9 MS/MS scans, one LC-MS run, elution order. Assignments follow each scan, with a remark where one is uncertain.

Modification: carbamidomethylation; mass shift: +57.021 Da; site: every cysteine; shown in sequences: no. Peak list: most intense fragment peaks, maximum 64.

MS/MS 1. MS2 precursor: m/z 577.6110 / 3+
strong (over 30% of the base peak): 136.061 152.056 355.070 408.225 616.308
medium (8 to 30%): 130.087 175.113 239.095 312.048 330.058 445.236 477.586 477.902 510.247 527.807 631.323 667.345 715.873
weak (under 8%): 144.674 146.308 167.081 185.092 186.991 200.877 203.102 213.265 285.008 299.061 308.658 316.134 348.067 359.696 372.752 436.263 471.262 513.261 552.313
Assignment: TTPPTQKPPS(+79.97)PPMSGK
Probability correct: 55%
Runners-up: TTPPT(+79.97)QKPPSPPMSGK (confidence 5%)
The peaks do not settle the modification site.
Peak identities, assuming the first: 130.09 is y1-17; 185.09 is b2-18; 203.10 is b2; 308.66 is y6(2+); 510.25 is y14(3+); 616.31 is y6; 667.35 is y13-98(2+); 715.87 is y14-98(2+)

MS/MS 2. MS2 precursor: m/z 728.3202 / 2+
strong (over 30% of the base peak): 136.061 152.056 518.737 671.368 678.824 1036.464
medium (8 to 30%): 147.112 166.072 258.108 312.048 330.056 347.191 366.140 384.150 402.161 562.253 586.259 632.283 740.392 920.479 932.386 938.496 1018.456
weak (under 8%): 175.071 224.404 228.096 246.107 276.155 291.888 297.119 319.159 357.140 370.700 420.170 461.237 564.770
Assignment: SSTGSPTS(+79.97)PLNAEK
Probability correct: 99%
Calculated mass: 1454.6290 Da; Backbone bonds with an ion: 8 of 13; Species: Homo sapiens
Peak identities: 147.11 is y1; 175.07 is b2; 228.10 is int. STG-18; 246.11 is int. STG; 258.11 is b3-18; 276.16 is y2; 347.19 is y3; 370.70 is y7-98(2+); 402.16 is b5-18; 420.17 is b5; 461.24 is y4; 518.74 is y9(2+); 562.25 is y10(2+); 632.28 is y12-18(2+); 671.37 is y6; 740.39 is y7-98; 938.50 is y9-98; 1018.46 is y9-18; 1036.46 is y9

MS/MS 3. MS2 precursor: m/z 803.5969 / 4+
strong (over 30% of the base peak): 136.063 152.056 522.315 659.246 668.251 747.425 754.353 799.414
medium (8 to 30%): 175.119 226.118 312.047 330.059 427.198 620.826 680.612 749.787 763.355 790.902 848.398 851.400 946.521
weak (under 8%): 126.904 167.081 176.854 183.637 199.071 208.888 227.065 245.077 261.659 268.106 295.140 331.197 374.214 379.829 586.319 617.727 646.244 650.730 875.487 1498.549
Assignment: EDSSGMHHENQTYPPYS(+79.97)PQAQPQPIHR
Probability correct: 85%
Calculated mass: 3210.3615 Da; Backbone bonds with an ion: 8 of 26; Species: Homo sapiens
Peak identities: 175.12 is y1; 226.12 is int. PQ; 227.07 is b2-18; 245.08 is b2; 261.66 is y4(2+); 374.21 is y6(2+); 522.32 is y4; 586.32 is y10(2+); 617.73 is b11-18(2+); 620.83 is y11-98(2+); 668.25 is b12-18(2+); 747.43 is y6; 749.79 is b13-18(2+); 799.41 is y14-98(2+); 848.40 is y14(2+); 875.49 is y7; 946.52 is y8; 1498.55 is b13-18

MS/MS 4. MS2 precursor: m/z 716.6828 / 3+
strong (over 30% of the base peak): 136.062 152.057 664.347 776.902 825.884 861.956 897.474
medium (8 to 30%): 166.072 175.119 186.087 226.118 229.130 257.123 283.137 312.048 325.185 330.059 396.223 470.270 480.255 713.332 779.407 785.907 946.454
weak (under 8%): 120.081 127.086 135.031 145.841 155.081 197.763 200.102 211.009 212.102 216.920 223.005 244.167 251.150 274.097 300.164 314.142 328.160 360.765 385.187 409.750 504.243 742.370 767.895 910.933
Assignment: GAGAAGLPQPPRES(+79.97)PQLHER
Probability correct: 90%
Calculated mass: 2147.0273 Da; Backbone bonds with an ion: 8 of 19; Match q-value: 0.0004; Species: Homo sapiens
Peak identities: 175.12 is y1; 186.09 is b3; 200.10 is int. AGA; 226.12 is int. PQ; 229.13 is a4; 251.15 is int. LH; 257.12 is b4; 300.16 is a5; 328.16 is b5; 385.19 is b6; 396.22 is int. GLPQ; 480.26 is b7-18; 664.35 is y5-18; 713.33 is y11(2+); 776.90 is y13-98(2+); 779.41 is y6; 825.88 is y13(2+); 861.96 is y15-98(2+); 897.47 is y16-98(2+); 910.93 is y15(2+); 946.45 is y16(2+)

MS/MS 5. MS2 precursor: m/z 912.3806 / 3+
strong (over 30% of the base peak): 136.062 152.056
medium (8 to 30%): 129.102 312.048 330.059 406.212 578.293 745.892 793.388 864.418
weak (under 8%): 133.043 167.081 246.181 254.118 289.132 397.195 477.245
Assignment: KGGSYTQAASSDSAQGS(+79.97)DVS(+79.97)LTACKV
Probability correct: 5%
Runners-up: KGGSYTQAASS(+79.97)DSAQGSDVS(+79.97)LTACKV (confidence 5%); KGGSYTQAAS(+79.97)SDSAQGSDVS(+79.97)LTACKV (confidence 5%); KGGSYTQAASSDS(+79.97)AQGSDVS(+79.97)LTACKV (confidence 5%)
The peaks do not settle the modification site.
Peak identities, assuming the first: 133.04 is imm. C(cam); 246.18 is y2; 289.13 is b6-17(2+); 397.20 is b8(2+); 406.21 is y3; 477.25 is y4; 578.29 is y5; 793.39 is b8; 864.42 is b9

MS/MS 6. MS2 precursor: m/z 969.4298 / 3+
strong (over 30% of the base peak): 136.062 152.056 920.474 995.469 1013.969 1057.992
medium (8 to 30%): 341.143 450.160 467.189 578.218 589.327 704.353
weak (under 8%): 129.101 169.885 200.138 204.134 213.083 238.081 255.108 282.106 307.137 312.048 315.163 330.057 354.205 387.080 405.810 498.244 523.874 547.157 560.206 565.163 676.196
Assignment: QGS(+79.97)PDQVSPVSEMTSTSLYQDKQEGK
Probability correct: 90%
Calculated mass: 2905.2689 Da; Backbone bonds with an ion: 6 of 25; Species: Homo sapiens
Peak identities: 129.10 is y1-18; 204.13 is y2; 255.11 is b3-98; 315.16 is y3-18; 341.14 is int. PDQ; 467.19 is b5-98; 498.24 is y8(2+); 547.16 is b5-18; 565.16 is b5; 589.33 is y5; 676.20 is b6-17; 704.35 is y6; 995.47 is y8; 1057.99 is y19(2+)

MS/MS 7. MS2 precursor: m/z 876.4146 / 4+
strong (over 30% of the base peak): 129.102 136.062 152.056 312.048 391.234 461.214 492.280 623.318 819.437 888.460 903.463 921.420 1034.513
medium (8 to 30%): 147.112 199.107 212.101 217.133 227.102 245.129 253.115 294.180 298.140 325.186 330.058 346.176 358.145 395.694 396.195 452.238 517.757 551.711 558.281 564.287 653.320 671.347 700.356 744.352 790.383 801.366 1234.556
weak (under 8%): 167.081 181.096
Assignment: MPEANQLHLPNLNSQVDSPSSEKS(+79.97)PVMTPFK
Probability correct: 75%
Runners-up: MPEANQLHLPNLNSQVDS(+79.97)PSSEKSPVMTPFK (confidence 10%)
The peaks do not settle the modification site.
Species: Homo sapiens
Peak identities, assuming the first: 129.10 is y1-18; 147.11 is y1; 181.10 is int. TP-18; 199.11 is int. TP; 212.10 is int. PN; 217.13 is int. PF-28; 227.10 is int. PE; 245.13 is int. PF; 294.18 is y2; 298.14 is int. PEA; 325.19 is int. LPN; 346.18 is int. TPF; 358.15 is b3; 391.23 is y3; 461.21 is b8(2+); 492.28 is y4; 517.76 is b9(2+); 623.32 is y5; 653.32 is int. PEANQL; 801.37 is y14(2+); 819.44 is y7; 888.46 is y8-98; 921.42 is b8; 1034.51 is b9

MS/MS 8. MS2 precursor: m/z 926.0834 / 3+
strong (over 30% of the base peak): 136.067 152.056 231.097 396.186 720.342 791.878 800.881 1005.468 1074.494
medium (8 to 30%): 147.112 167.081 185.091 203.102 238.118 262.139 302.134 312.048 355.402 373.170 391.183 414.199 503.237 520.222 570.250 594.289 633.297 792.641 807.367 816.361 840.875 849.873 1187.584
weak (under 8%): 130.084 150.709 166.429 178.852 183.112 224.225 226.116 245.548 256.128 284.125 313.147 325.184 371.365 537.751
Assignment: TEATQGLDYVPSAGTIS(+79.97)PTSSLEEDK
Probability correct: 99%
Calculated mass: 2775.2375 Da; Backbone bonds with an ion: 12 of 25; Species: Homo sapiens
Peak identities: 130.08 is y1-17; 147.11 is y1; 167.08 is int. PS-18; 185.09 is int. PS; 203.10 is a2; 231.10 is b2; 238.12 is int. PSA-18; 256.13 is int. PSA; 262.14 is y2; 284.13 is b3-18; 302.13 is b3; 313.15 is int. PSAG; 373.17 is y3-18; 391.18 is y3; 414.20 is int. QGLD; 503.24 is y9(2+); 520.22 is y4; 537.75 is y10-98(2+); 570.25 is b6-18; 594.29 is y11-98(2+); 633.30 is y5; 720.34 is y6; 800.88 is y16-98(2+); 807.37 is y7; 816.36 is b8; 840.88 is y16-18(2+); 849.87 is y16(2+); 1005.47 is y9; 1074.49 is y10-98; 1187.58 is y11-98

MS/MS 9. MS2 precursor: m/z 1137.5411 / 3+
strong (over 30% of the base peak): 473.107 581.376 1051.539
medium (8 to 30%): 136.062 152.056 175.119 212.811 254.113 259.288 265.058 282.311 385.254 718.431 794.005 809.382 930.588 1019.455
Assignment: S(+79.97)PSMPSLNQTWPELNQSSEDTAIVHPVPIR
Probability correct: 60%
Runners-up: SPSMPS(+79.97)LNQTWPELNQSSEDTAIVHPVPIR (confidence 15%); SPS(+79.97)MPSLNQTWPELNQSSEDTAIVHPVPIR (confidence 10%); SPSMPSLNQT(+79.97)WPELNQSSEDTAIVHPVPIR (confidence 5%)
The peaks do not settle the modification site.
Species: Homo sapiens
Peak identities, assuming the first: 175.12 is y1; 254.11 is b3-98; 265.06 is b2; 385.25 is y3; 581.38 is y5; 718.43 is y6; 930.59 is y8; 1051.54 is y19(2+)

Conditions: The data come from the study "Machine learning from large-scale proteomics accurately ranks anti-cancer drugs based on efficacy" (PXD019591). The sample under study is from Homo sapiens. Proteomic and phosphoproteomic profiling of a panel of AML, esophageal and hepatocellular carcinoma cell lines, each grown in three independent cultures, to train a machine learning model that ranks anti-cancer drugs by efficacy. Runs are basal profiles without drug treatment. Sample details: material: cancer cell line. The protease used was trypsin. These spectra were measured on Q Exactive Plus.